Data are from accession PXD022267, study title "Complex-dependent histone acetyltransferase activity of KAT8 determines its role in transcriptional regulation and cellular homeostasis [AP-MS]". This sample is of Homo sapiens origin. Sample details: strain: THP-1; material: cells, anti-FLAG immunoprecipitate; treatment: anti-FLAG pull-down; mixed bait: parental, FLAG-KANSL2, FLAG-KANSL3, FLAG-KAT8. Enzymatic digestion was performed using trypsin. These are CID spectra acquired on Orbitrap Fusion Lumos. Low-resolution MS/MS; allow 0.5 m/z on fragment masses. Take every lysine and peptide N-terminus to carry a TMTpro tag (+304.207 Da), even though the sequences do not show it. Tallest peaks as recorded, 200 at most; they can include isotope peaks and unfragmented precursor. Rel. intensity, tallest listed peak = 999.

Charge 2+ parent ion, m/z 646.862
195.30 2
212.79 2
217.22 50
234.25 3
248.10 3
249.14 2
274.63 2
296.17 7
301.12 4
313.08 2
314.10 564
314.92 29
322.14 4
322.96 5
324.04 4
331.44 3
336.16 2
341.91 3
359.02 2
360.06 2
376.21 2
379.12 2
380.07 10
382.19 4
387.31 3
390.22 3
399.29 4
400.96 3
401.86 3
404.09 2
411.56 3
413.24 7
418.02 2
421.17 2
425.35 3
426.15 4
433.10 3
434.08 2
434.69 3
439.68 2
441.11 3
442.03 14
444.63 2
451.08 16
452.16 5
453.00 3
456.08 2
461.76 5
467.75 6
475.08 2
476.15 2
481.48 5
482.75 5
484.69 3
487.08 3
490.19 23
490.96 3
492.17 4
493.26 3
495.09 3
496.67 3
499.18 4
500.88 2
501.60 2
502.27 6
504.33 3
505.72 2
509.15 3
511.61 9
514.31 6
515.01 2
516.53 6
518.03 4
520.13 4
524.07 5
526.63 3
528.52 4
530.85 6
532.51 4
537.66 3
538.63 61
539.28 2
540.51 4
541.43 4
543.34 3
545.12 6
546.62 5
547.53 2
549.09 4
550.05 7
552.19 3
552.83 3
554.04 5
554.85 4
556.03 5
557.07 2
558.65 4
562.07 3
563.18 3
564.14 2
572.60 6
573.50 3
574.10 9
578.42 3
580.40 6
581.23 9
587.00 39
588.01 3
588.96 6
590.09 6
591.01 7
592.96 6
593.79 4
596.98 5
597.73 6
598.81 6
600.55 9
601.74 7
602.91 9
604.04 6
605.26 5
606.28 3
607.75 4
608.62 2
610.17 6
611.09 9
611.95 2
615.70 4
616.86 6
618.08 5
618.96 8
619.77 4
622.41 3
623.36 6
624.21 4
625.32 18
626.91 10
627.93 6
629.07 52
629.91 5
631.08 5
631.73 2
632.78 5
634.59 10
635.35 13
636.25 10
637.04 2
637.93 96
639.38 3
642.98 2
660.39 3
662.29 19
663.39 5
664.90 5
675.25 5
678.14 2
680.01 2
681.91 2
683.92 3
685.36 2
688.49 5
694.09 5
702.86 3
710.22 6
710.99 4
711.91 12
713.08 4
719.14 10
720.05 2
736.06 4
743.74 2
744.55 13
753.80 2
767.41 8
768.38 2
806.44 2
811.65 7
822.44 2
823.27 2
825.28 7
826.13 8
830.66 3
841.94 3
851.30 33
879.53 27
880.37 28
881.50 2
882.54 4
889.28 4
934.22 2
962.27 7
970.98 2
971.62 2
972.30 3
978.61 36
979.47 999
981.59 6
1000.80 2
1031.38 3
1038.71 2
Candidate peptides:
#1 VGINYQPPT [0.70]
Measured neutral mass: 1291.709 Da
Interpreted peaks:
ion	m/z
y2	217.22
y3	314.10
y5-18	587.00
y5-18 13C	588.01
precursor-18^2	637.93
b5	851.30
b6	979.47